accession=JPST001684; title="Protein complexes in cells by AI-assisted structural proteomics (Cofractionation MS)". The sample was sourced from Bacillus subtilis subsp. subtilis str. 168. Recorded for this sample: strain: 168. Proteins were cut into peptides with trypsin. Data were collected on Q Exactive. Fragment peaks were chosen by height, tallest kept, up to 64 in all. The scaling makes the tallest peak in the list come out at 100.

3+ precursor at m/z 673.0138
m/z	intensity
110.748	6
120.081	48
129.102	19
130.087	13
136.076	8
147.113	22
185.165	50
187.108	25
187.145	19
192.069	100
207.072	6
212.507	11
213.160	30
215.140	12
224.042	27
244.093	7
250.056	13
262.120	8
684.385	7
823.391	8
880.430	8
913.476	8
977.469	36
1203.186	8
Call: IVTLEGDVVNPGGSM[+15.9949]TGGAVK, probability 90%
Precursor mass error: -0.1 ppm
Intensity explained: 39%
Cleavages seen: 5 of 20
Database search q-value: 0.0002
Protein: Chromosome partition protein Smc (smc, P51834)
Position in protein: 646-666
Residues whose order the peaks leave open: I1-V2, T3-N10, G13-V20
Fragment annotation: y1 (147.113) | y9 (823.391) | y10 (880.430) | y11 (977.469) | b2 (213.160) | y1-H2O (129.102) | y1-NH3 (130.087) | y11-CH4SO (913.476) | a2 (185.165)